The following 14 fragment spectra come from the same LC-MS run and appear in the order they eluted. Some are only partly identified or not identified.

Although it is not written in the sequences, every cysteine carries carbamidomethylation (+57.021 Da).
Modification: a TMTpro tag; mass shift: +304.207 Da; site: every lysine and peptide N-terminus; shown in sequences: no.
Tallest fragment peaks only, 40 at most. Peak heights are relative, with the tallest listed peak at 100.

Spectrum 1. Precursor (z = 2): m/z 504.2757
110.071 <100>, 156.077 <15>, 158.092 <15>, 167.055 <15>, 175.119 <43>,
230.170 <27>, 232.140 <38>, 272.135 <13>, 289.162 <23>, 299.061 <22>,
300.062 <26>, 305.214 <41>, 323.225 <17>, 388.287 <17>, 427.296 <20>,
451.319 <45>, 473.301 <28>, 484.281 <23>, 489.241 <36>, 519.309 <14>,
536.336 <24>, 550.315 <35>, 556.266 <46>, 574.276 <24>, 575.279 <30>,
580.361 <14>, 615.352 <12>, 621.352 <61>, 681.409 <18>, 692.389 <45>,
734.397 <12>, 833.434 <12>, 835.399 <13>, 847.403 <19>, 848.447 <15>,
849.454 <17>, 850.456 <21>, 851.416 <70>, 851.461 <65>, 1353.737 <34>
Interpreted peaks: none
Possible peptides: no peptide assigned

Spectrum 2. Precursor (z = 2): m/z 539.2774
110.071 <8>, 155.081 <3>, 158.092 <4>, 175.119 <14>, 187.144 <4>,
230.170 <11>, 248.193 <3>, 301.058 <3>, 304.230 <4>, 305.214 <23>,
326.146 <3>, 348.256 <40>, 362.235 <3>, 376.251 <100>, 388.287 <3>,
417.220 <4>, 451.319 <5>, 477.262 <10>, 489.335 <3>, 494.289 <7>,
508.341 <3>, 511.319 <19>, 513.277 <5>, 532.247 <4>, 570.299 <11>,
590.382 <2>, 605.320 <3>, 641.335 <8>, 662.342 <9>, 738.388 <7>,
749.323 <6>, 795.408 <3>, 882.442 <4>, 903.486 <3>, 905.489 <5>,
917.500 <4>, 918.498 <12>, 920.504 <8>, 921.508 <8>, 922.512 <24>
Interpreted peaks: none
Possible peptides: unidentified

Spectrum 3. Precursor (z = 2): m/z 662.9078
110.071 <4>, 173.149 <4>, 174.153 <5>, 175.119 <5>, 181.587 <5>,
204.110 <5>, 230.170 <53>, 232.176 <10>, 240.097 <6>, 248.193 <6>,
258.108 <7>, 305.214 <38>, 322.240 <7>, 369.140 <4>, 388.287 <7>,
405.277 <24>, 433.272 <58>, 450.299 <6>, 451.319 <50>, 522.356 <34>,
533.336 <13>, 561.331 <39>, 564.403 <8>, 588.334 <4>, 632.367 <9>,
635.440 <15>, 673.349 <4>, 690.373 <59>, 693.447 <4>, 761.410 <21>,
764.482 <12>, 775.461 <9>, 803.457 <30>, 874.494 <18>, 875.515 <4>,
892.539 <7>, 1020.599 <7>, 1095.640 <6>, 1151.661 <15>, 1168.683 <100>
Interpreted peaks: none
Possible peptides: no confident match

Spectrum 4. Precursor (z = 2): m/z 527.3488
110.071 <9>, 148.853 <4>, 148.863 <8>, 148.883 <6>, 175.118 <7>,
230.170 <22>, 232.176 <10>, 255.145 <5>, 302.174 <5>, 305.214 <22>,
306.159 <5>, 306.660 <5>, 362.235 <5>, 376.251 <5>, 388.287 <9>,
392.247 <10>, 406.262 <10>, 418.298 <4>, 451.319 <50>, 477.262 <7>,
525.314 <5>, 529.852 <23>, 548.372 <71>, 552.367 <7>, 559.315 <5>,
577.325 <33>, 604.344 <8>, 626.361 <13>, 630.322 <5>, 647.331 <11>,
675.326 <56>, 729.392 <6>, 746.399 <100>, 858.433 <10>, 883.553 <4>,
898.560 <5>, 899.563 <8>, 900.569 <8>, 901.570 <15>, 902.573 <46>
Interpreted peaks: none
Possible peptides: unknown

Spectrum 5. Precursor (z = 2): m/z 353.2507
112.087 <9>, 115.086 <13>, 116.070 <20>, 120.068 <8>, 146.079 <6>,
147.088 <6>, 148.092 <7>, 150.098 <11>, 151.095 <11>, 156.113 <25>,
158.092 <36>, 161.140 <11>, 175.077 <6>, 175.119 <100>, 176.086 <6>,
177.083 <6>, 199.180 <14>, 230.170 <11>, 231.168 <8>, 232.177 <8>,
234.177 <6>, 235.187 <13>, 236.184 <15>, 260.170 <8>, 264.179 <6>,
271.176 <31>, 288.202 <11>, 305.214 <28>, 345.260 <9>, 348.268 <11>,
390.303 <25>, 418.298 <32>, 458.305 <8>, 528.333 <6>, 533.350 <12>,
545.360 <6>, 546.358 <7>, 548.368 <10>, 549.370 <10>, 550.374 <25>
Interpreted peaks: none
Possible peptides: unidentified

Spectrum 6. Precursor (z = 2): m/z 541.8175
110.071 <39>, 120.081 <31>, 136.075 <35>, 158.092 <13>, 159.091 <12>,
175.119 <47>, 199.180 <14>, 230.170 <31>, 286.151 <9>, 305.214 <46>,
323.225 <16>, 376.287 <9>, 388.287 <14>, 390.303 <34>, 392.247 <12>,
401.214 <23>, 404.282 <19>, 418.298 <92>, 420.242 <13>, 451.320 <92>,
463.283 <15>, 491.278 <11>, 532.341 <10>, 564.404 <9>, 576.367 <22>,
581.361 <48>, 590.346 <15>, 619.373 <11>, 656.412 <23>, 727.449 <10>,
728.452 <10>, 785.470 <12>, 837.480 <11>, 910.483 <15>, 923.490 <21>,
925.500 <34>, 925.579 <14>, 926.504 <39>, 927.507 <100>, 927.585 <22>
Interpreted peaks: 175.119 is y(1) +R; 392.247 is b(1) +S; 837.480 is b(5); 158.092 is y(1)-NH3; 120.081 is imm. F; 305.214 is intact tag
Possible peptides:
#1 SFALNAR	0.35
#2 something else	0.65

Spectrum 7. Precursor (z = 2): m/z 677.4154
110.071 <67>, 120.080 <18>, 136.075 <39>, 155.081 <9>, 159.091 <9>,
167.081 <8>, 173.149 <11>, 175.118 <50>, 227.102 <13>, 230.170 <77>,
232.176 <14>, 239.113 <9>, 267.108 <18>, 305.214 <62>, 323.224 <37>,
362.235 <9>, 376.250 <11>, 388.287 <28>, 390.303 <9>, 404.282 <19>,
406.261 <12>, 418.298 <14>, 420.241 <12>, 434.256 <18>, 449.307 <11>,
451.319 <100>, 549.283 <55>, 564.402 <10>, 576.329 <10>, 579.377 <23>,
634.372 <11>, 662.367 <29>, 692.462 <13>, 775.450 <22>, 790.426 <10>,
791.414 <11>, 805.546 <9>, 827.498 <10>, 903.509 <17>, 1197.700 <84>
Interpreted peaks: none
Possible peptides: no reliable match

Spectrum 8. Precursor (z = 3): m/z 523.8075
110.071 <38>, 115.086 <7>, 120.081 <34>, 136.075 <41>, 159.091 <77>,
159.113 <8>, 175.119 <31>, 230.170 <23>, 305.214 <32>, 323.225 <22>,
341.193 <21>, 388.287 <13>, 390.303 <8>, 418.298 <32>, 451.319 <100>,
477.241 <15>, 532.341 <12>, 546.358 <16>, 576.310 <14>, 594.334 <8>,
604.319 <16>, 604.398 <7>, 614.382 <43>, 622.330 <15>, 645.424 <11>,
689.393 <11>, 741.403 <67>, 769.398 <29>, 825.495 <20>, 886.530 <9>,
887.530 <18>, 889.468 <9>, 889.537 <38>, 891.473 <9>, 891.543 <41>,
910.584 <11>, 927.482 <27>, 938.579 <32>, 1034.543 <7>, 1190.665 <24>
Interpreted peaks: none
Possible peptides: no confident match

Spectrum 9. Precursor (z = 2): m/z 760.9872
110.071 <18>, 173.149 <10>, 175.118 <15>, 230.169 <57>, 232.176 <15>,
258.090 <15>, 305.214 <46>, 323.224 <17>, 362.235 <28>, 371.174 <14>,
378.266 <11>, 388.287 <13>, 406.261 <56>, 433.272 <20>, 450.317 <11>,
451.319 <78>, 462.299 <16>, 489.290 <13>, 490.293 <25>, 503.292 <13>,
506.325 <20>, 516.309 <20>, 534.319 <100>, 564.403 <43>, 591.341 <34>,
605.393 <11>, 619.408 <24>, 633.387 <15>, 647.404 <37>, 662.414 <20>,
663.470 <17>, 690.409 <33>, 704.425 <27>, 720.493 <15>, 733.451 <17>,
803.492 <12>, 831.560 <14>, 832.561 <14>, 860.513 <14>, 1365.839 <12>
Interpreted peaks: 451.319 is y(1) +K; 564.403 is y(2) +L; 663.470 is y(3) +V; 831.560 is y(5) +PA; 406.261 is b(1) +T; 534.319 is b(2) +Q; 591.341 is b(3) +G; 690.409 is b(4) +V; 516.309 is b(2)-H2O; 378.266 is a(1); 506.325 is a(2); 662.414 is a(4); 305.214 is intact tag; 832.561 is y(5) isotope
Possible peptides:
#1 TQGVPAVLK	0.95

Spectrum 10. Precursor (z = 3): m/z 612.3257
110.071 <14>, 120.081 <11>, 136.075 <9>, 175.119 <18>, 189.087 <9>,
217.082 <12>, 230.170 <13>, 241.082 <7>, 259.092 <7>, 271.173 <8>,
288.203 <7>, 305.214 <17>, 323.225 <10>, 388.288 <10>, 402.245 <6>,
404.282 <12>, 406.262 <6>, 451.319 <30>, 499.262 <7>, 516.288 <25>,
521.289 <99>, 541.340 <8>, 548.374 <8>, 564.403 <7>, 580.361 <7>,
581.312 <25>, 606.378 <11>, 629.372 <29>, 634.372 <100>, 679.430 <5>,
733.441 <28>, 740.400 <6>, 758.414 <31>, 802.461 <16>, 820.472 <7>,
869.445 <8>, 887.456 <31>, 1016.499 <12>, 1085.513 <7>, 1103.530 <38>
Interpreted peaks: none
Possible peptides: not identified

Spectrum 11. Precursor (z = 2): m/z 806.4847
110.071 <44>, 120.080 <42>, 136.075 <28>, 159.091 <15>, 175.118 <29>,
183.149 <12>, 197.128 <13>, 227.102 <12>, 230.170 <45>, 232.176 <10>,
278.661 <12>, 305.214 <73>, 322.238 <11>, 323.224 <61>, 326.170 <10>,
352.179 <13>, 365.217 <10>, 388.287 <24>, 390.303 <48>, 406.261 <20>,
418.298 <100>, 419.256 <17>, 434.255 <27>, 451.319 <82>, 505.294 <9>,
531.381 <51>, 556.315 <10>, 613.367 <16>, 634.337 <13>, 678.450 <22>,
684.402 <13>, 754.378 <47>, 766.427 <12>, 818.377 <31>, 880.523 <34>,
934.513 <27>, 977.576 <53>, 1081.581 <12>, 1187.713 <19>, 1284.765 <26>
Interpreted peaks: 451.319 is y(1) +K; 766.427 is y(4) +AED; 934.513 is y(6) +PA; 1081.581 is y(7) +F; 418.298 is b(1) +I; 531.381 is b(2) +I; 678.450 is b(3) +F; 390.303 is a(1); 120.080 is imm. F; 305.214 is intact tag
Possible peptides:
#1 IIFPAAEDK	0.70
#2 something else	0.30

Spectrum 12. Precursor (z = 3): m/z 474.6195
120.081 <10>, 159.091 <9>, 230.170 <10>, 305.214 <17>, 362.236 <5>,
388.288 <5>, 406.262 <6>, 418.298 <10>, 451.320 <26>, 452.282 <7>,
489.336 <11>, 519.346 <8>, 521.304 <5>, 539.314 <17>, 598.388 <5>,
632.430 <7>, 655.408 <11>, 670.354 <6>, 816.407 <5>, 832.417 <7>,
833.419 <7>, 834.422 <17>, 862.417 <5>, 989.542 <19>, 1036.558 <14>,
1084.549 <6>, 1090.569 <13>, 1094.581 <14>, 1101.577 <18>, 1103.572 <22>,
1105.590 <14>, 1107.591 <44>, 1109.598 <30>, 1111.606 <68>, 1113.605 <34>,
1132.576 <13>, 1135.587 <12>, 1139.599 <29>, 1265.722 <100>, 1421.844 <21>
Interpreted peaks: none
Possible peptides: no peptide assigned

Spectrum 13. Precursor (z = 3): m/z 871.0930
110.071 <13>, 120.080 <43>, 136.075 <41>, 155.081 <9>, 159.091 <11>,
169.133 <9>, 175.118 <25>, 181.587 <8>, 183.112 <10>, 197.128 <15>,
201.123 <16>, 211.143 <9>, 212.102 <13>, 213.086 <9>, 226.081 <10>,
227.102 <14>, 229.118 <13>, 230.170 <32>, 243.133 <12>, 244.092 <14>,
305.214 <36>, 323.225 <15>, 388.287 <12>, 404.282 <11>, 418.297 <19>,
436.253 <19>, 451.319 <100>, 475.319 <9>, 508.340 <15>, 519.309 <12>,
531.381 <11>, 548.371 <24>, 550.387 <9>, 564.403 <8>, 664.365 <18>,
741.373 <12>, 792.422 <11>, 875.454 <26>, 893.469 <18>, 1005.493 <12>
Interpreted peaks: none
Possible peptides: no peptide assigned

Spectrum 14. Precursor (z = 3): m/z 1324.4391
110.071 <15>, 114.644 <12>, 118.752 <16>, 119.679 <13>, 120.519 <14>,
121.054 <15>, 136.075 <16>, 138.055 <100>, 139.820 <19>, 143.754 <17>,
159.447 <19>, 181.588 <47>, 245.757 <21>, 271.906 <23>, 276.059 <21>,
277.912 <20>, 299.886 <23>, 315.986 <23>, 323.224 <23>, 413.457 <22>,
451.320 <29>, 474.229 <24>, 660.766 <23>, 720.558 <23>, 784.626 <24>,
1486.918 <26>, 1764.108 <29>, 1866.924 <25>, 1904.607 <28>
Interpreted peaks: none
Possible peptides: no reliable match

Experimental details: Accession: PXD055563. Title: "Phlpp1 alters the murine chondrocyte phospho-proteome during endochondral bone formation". Sampled organism(s): Mus musculus. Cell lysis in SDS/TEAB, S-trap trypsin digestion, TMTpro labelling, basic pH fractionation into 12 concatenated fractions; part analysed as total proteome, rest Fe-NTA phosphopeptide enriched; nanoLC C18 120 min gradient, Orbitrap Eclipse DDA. The sample: material: chondrocytes; extract: total protein (unenriched); fraction: 01. Peptides were produced with trypsin as the protease.